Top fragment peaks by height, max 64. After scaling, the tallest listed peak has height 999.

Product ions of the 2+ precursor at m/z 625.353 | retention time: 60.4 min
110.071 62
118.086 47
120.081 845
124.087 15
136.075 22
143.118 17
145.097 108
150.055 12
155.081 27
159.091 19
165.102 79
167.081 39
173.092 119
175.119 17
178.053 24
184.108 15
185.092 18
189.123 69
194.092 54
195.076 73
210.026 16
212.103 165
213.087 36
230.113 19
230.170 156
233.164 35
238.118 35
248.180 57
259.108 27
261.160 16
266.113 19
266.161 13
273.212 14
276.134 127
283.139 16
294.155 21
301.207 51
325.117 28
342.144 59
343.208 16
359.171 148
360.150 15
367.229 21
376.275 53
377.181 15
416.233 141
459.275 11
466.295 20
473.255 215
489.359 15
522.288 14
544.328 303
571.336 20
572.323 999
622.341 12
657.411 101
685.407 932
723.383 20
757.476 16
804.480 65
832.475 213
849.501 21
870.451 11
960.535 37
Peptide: (+229.16)-ADGVIFQTAV
Certainty: 0.99
Mods: a TMT 6/10/11-plex tag on the N-terminus | Chemical formula: C54[13C]4H93N12[15N]O17 | Calculated monoisotopic mass: 1248.6917 Da | Share of listed intensity explained: 82% | Cleavages seen: 9 of 9 | Measured neutral mass: 1248.691 Da | Order not shown by the fragments: none
Fragment assignments: y1 +V = 118.086; y2 +A = 189.123; b1 +(+229.16)-A = 301.207; b2 +D = 416.233; b3 +G = 473.255; b4 +V = 572.323; b5 +I = 685.407; b6 +F = 832.475; b7 +Q = 960.535; a1 = 273.212; a4 = 544.328; a5 = 657.411; a6 = 804.480; TA-CO internal = 145.097; TA-H2O internal = 155.081; TA internal = 173.092; QT-H2O internal = 212.103; QT internal = 230.113; IF-CO internal = 233.164; IF internal = 261.160; FQ internal = 276.134; FQT-H2O internal = 359.171; FQT internal = 377.181; immonium F = 120.081; intact tag = 230.170

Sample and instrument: Proteins were digested with trypsin.